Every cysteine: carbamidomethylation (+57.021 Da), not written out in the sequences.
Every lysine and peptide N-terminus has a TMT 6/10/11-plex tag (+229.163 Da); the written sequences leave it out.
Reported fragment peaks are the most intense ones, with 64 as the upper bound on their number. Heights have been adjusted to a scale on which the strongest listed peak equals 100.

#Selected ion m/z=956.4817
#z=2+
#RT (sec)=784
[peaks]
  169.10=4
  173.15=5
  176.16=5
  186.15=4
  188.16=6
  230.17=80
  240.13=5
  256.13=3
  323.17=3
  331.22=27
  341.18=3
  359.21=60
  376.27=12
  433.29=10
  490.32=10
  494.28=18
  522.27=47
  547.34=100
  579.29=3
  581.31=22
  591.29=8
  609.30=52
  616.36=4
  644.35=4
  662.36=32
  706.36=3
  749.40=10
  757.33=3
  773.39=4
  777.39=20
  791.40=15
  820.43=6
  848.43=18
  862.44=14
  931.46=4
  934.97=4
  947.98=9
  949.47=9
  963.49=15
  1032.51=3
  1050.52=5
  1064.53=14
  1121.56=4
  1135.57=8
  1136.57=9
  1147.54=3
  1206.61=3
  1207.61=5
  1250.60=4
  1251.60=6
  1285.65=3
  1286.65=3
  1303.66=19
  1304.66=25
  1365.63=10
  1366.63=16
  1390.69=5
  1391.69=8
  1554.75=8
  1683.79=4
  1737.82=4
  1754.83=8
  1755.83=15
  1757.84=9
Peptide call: EYSPAATTAEN(+0.98)GGGK (prob. 0.99)
Mods: deamidation on N11
Share of listed intensity explained: 89%
Bonds covered: 14 of 14
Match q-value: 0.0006
Residues whose order the peaks leave open: none
Interpreted peaks:
* 169.10 = internal PA
* 230.17 = cleaved tag
* 240.13 = internal PAA
* 256.13 = internal SPA
* 331.22 = a1
* 341.18 = internal PAAT
* 359.21 = b1
* 376.27 = y1
* 433.29 = y2
* 490.32 = y3
* 494.28 = a2
* 522.27 = b2
* 547.34 = y4
* 581.31 = a3
* 591.29 = b3-H2O
* 609.30 = b3
* 662.36 = y5
* 706.36 = b4
* 749.40 = a5
* 773.39 = y6-H2O
* 777.39 = b5
* 791.40 = y6
* 820.43 = a6
* 848.43 = b6
* 862.44 = y7
* 931.46 = b7-H2O
* 947.98 = p-NH3++
* 949.47 = b7
* 963.49 = y8
* 1032.51 = b8-H2O
* 1050.52 = b8
* 1064.53 = y9
* 1121.56 = b9
* 1135.57 = y10
* 1136.57 = y10 isotope
* 1206.61 = y11
* 1250.60 = b10
* 1251.60 = b10 isotope
* 1285.65 = y12-H2O
* 1286.65 = y12-H2O isotope
* 1303.66 = y12
* 1304.66 = y12 isotope
* 1365.63 = b11
* 1366.63 = b11 isotope
* 1390.69 = y13
* 1391.69 = y13 isotope

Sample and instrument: The proteins were cleaved with trypsin. Frag. method: HCD.